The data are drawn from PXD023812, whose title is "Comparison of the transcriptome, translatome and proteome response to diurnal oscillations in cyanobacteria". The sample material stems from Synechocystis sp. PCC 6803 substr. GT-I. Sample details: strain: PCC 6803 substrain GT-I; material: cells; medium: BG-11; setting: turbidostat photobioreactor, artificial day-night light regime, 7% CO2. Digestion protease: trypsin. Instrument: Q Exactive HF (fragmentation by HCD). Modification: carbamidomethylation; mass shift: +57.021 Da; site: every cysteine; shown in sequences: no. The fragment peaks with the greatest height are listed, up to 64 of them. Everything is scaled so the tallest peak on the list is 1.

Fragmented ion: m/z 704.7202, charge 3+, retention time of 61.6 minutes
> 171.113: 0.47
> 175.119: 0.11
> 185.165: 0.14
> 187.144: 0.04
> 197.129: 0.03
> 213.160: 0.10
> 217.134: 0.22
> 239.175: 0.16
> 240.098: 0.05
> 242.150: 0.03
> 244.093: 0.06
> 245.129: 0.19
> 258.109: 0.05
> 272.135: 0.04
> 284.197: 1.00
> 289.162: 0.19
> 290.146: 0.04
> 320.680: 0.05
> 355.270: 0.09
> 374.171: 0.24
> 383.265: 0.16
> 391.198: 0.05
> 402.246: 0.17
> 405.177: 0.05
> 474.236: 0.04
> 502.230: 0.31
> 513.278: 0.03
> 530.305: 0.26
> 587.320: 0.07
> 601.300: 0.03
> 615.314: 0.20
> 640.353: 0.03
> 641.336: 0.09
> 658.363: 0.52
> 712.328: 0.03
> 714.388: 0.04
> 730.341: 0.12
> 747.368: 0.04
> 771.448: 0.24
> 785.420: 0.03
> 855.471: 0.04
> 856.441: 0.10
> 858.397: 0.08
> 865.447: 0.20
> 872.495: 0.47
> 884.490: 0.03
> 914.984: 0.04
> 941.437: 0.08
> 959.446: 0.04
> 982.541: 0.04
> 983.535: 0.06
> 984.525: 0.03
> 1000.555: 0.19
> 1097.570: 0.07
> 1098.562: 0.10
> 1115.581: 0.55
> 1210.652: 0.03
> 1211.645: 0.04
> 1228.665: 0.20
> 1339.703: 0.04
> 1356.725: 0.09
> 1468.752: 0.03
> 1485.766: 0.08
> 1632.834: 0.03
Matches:
1. AVIVPFEQLN[+0.9840]QTLQQINR (prob. 99%)
Modifications: deamidation on N10
Chemical formula: C94H154N26O29
Precursor mass error: +0.6 ppm
Intensity explained: 89%
Bonds covered: 16 of 17
Protein: Phycobilisome 32.1 kDa linker polypeptide, phycocyanin-associated, rod 1 (cpcC1, P73203)
Protein's organism: Synechocystis sp.
Neutral mass: 2111.139 Da
Residues the ladder does not order: A1-V2
Annotated peaks: 175.119 is y1 +R, 289.162 is y2 +N, 402.246 is y3 +I, 530.305 is y4 +Q, 658.363 is y5 +Q, 771.448 is y6 +L, 872.495 is y7 +T, 1000.555 is y8 +Q, 1115.581 is y9 +N[+0.9840], 1228.665 is y10 +L, 1356.725 is y11 +Q, 1485.766 is y12 +E, 1632.834 is y13 +F, 865.447 is y14++ +P, 914.984 is y15++ +V, 171.113 is b2 +AV, 284.197 is b3 +I, 383.265 is b4 +V, 884.490 is b8, 272.135 is y2-NH3, 513.278 is y4-NH3, 641.336 is y5-NH3, 855.471 is y7-NH3, 982.541 is y8-H2O, 983.535 is y8-NH3, 1097.570 is y9-H2O, 1098.562 is y9-NH3, 1210.652 is y10-H2O, 1211.645 is y10-NH3, 1339.703 is y11-NH3, 1468.752 is y12-NH3, 856.441 is y14-H2O++, 355.270 is a4, 185.165 is internal VI-CO, 197.129 is internal VP, 213.160 is internal VI, 217.134 is internal PF-CO, 240.098 is internal EQ-H2O, 242.150 is internal QL, 244.093 is internal N[+0.9840]Q, 245.129 is internal PF, 258.109 is internal EQ, 374.171 is internal PFE, 405.177 is internal FEQ, 502.230 is internal PFEQ, 615.314 is internal PFEQL, 730.341 is internal PFEQLN[+0.9840]